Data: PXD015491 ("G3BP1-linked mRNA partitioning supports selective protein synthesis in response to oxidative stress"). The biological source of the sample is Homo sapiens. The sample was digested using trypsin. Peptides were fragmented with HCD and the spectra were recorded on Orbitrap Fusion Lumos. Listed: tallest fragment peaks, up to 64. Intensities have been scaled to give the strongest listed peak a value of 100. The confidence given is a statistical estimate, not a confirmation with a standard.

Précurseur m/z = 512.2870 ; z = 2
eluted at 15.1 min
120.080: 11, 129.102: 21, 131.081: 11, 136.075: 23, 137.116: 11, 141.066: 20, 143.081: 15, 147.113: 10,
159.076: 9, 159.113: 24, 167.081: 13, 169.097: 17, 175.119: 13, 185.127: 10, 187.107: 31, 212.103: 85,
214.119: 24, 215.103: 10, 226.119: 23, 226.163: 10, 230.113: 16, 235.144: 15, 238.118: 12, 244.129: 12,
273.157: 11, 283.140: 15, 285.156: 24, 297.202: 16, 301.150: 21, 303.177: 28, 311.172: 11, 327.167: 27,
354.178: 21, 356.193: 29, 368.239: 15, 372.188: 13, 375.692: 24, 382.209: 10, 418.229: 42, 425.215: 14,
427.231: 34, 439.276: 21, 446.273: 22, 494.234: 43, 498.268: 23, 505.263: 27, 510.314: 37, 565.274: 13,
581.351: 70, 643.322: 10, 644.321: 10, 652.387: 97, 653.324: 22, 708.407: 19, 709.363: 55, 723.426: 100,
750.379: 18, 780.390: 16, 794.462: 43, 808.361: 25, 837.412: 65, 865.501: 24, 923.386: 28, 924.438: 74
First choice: GTAAAAAAAAAAK[+8.0142], 99%
Molecular formula: C36[13C]6H74N12[15N]2O15; Theoretical neutral mass: 1022.5600 Da; Bond coverage: 10 of 12; Protein: Large ribosomal subunit protein eL14 (RPL14, P50914); Species: Homo sapiens; Observed mass: 1022.559 Da
Labelled peaks:
120.080: 11 (?), 129.102: 21 (?), 131.081: 11 (a2), 136.075: 23 (?), 137.116: 11 (y1-H2O), 141.066: 20 (b2-H2O), 143.081: 15 (internal AA), 147.113: 10 (?),
159.076: 9 (b2), 159.113: 24 (?), 167.081: 13 (?), 169.097: 17 (?), 175.119: 13 (?), 185.127: 10 (?), 187.107: 31 (?), 212.103: 85 (b3-H2O),
214.119: 24 (internal AAA), 215.103: 10 (?), 226.119: 23 (internal TAA-H2O), 226.163: 10 (y2), 230.113: 16 (b3), 235.144: 15 (?), 238.118: 12 (?), 244.129: 12 (internal TAA),
273.157: 11 (a4), 283.140: 15 (b4-H2O), 285.156: 24 (internal AAAA), 297.202: 16 (y3), 301.150: 21 (b4), 303.177: 28 (?), 311.172: 11 (?), 327.167: 27 (?),
354.178: 21 (b5-H2O), 356.193: 29 (?), 368.239: 15 (y4), 372.188: 13 (b5), 375.692: 24 (?), 382.209: 10 (?), 418.229: 42 (?), 425.215: 14 (b6-H2O),
427.231: 34 (?), 439.276: 21 (y5), 446.273: 22 (?), 494.234: 43 (?), 498.268: 23 (?), 505.263: 27 (?), 510.314: 37 (y6), 565.274: 13 (?),
581.351: 70 (y7), 643.322: 10 (?), 644.321: 10 (?), 652.387: 97 (y8), 653.324: 22 (?), 708.407: 19 (?), 709.363: 55 (b10-H2O), 723.426: 100 (y9),
750.379: 18 (?), 780.390: 16 (?), 794.462: 43 (y10), 808.361: 25 (?), 837.412: 65 (?), 865.501: 24 (y11), 923.386: 28 (?), 924.438: 74 (?)